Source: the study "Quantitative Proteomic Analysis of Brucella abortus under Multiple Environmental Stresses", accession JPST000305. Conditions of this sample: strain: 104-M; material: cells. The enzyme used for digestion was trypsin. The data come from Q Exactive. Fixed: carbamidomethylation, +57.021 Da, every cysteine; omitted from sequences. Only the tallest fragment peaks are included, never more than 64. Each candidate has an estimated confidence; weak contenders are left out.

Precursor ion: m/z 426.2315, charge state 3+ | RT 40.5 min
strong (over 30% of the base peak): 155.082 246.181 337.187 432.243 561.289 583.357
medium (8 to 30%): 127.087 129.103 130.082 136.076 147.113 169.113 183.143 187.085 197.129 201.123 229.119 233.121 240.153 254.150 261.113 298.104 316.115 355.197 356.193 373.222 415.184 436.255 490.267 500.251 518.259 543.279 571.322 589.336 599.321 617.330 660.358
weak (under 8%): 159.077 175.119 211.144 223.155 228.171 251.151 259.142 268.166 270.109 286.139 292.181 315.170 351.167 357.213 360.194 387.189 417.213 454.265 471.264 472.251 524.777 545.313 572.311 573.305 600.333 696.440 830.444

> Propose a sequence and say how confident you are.
1. YPVGTVVEGEVK (very strong)

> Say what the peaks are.
- y1, 147.11
- y2, 246.18
- y4, 432.24
- y5, 561.29
- y6, 660.36
- b3, 360.19
- b4, 417.21
- b5, 518.26
- b6, 617.33
- y1-H2O, 129.10
- y2-H2O, 228.17
- y3-H2O, 357.21
- y5-H2O, 543.28
- b5-H2O, 500.25
- b6-H2O, 599.32
- a5, 490.27
- a6, 589.34
- internal PVG, 254.15
- internal VEG, 286.14
- internal EGE-H2O, 298.10
- internal EGE, 316.12
- internal PVGT, 355.20
- internal VEGE, 415.18
- internal PVGTV, 454.27
- immonium Y, 136.08
Likely co-fragmented peptide: GPIPLPTR, charge 2, m/z 425.76; its peaks: b2 155.08, y1 175.12, b3 268.17, y3 373.22, y5 583.36, y6 696.44